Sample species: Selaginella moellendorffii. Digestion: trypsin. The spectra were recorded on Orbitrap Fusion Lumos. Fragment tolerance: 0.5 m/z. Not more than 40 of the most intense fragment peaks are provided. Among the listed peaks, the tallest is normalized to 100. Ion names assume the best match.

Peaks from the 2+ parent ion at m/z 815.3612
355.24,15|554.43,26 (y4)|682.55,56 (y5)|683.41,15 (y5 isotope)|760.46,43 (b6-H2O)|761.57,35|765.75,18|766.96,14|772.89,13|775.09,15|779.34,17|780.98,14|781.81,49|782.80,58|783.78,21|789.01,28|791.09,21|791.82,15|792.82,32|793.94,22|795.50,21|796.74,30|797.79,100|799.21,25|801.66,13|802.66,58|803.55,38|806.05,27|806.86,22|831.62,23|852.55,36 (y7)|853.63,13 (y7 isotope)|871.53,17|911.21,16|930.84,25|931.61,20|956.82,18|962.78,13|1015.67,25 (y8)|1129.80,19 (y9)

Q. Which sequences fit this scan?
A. EQQDNYAVQSYER (prob. 0.99)

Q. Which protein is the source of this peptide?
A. Acetyl-CoA C-acetyltransferase (SELMODRAFT_146037, D8RD07), residues 188 to 200; number of other genes with the same peptide: 1.

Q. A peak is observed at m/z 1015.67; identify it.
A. Peak m/z 1015.67 -> y8: the last 8 residues (YAVQSYER), charge 1+.

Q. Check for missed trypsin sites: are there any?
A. Missed sites: 0.

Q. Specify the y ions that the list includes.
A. y4, y5, y7, y8 and y9.